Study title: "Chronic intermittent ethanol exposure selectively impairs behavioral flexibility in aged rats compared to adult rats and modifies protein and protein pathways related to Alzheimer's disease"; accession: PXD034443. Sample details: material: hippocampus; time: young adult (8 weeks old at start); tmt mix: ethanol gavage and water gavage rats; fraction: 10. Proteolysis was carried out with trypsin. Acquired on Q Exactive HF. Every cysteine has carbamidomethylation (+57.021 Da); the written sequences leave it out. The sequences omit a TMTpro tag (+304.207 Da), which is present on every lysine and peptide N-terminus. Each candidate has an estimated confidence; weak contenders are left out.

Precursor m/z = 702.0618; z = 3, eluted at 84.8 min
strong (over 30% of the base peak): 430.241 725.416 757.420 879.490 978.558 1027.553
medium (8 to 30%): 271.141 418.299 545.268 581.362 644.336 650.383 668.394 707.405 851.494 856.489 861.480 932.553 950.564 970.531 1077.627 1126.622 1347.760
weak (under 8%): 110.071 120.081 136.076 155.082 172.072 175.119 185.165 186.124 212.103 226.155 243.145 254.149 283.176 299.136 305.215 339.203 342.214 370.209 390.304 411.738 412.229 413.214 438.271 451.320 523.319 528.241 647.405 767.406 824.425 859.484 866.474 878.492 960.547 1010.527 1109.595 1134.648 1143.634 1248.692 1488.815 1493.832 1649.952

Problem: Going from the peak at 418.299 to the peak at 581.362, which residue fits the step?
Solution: Here the gap is 163.063, a match for tyrosine (Y) with its residue mass of 163.063.

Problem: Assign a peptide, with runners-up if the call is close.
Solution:
- LYSGPGVVGNVLVDPSAR 0.99

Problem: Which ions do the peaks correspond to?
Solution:
m/z 136.076: imm. Y
m/z 155.082: internal GP
m/z 172.072: internal GN
m/z 175.119: y1
m/z 212.103: internal GPG
m/z 254.149: internal PGV
m/z 271.141: internal VGN
m/z 299.136: internal SGPG
m/z 305.215: tag ion
m/z 370.209: y7-H2O^2+
m/z 390.304: a1
m/z 412.229: y4-H2O
m/z 413.214: y4-NH3
m/z 418.299: b1
m/z 430.241: y4
m/z 528.241: y5-NH3
m/z 545.268: y5
m/z 581.362: b2
m/z 644.336: y6
m/z 650.383: b3-H2O
m/z 668.394: b3
m/z 707.405: b4-H2O
m/z 725.416: b4
m/z 757.420: y7
m/z 851.494: a6
m/z 856.489: y8
m/z 861.480: b6-H2O
m/z 879.490: b6
m/z 950.564: a7
m/z 960.547: b7-H2O
m/z 970.531: y9
m/z 978.558: b7
m/z 1010.527: y10-NH3
m/z 1027.553: y10
m/z 1077.627: b8
m/z 1109.595: y11-NH3
m/z 1126.622: y11
m/z 1134.648: b9
m/z 1248.692: b10
m/z 1347.760: b11

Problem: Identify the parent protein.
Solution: Mannose-1-phosphate guanylyltransferase catalytic subunit beta (Gmppb, A6I329), residues 244 to 261.